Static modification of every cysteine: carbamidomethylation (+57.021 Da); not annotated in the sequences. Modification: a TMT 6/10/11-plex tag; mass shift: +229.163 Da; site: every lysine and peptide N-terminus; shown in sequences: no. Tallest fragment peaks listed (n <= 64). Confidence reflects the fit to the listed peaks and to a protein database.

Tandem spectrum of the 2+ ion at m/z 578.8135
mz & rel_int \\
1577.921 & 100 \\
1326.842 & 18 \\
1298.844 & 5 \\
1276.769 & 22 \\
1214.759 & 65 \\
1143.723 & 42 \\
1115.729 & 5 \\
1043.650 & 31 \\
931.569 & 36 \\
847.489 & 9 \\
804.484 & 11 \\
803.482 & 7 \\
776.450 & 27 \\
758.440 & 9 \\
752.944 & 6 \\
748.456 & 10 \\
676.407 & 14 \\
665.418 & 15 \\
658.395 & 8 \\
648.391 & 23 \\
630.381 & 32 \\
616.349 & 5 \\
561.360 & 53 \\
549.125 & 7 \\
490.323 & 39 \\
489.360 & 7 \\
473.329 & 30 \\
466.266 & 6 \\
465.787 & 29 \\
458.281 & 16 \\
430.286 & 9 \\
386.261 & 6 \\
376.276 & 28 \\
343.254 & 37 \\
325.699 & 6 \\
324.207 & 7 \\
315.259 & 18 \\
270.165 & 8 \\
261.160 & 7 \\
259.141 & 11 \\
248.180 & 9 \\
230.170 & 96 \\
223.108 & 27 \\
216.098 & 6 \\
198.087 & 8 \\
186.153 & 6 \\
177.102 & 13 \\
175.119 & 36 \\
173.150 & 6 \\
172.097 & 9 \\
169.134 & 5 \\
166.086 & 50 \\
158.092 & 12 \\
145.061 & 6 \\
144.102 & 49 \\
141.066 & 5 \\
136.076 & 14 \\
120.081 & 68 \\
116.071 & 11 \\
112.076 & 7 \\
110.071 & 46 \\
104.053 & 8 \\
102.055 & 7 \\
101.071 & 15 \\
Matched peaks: 166.086 = y1 +F | 223.108 = y2 +G | 343.254 = b1 +I | 490.323 = b2 +F | 561.360 = b3 +A | 648.391 = b4 +S | 776.450 = b5 +Q | 847.489 = b6 +A | 630.381 = b4-H2O | 758.440 = b5-H2O | 315.259 = a1 | 748.456 = a5 | 198.087 = int(ASG-H2O) | 216.098 = int(ASG) | 101.071 = Imm-Q | 120.081 = Imm-F | 230.170 = whole tag
Leading candidate: IFASQASGF [almost certain, 99%]
Modifications: only the fixed ones | Chemical formula: C51[13C]4H82N11[15N]O15 | Precursor neutral mass: 1155.612 Da | Order not shown by the fragments: none

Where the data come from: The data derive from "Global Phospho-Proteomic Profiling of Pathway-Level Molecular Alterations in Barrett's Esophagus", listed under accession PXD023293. Sample organism: Homo sapiens. Experimental condition: material: esophageal biopsy; multiplexed: Barrett's esophagus, paired adjacent normal and non-Barrett's control biopsies. The peptides come from proteins digested with trypsin. The data come from Q Exactive HF-X. Fragment peaks have been charge-reduced to 1+ wherever their charge could be determined.